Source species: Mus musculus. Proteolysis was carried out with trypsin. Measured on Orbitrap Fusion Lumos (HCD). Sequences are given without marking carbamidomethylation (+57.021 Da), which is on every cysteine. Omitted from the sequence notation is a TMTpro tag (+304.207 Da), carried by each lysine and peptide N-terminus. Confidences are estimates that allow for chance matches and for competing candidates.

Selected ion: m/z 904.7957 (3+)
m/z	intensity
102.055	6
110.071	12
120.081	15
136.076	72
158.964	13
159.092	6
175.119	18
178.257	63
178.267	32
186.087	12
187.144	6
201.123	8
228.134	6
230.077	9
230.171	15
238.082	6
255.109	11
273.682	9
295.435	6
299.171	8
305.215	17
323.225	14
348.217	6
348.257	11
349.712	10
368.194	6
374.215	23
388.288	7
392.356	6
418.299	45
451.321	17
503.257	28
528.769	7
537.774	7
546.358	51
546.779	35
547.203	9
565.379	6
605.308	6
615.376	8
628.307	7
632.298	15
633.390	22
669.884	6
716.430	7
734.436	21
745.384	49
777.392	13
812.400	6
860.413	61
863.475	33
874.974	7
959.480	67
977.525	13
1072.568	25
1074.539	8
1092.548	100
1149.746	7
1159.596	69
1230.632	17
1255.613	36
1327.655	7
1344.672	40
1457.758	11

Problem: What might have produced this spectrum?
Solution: {"LQSTENDYINASLVDIEEAQR": "99%"}

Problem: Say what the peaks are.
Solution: [(102.055, "immonium E"), (136.076, "immonium Y"), (175.119, "y1"), (186.087, "int. NA"), (201.123, "int. SL"), (228.134, "int. IN"), (230.077, "int. ND"), (299.171, "int. INA"), (305.215, "tag ion"), (374.215, "y3"), (418.299, "b1"), (503.257, "y4"), (546.358, "b2"), (615.376, "b3-H2O"), (632.298, "y5"), (633.390, "b3"), (716.430, "b4-H2O"), (734.436, "b4"), (745.384, "y6"), (860.413, "y7"), (863.475, "b5"), (959.480, "y8"), (977.525, "b6"), (1072.568, "y9"), (1074.539, "b7-H2O"), (1092.548, "b7"), (1159.596, "y10"), (1230.632, "y11"), (1255.613, "b8"), (1327.655, "y12-NH3"), (1344.672, "y12"), (1457.758, "y13")]

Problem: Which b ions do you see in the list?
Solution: b1, b2, b3, b4, b5, b6, b7 and b8.

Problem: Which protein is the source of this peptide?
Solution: Tyrosine-protein phosphatase non-receptor type 2 (Ptpn2, Q06180), residues 61 to 81.

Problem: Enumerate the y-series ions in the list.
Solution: y1, y3, y4, y5, y6, y7, y8, y9, y10, y11, y12 and y13.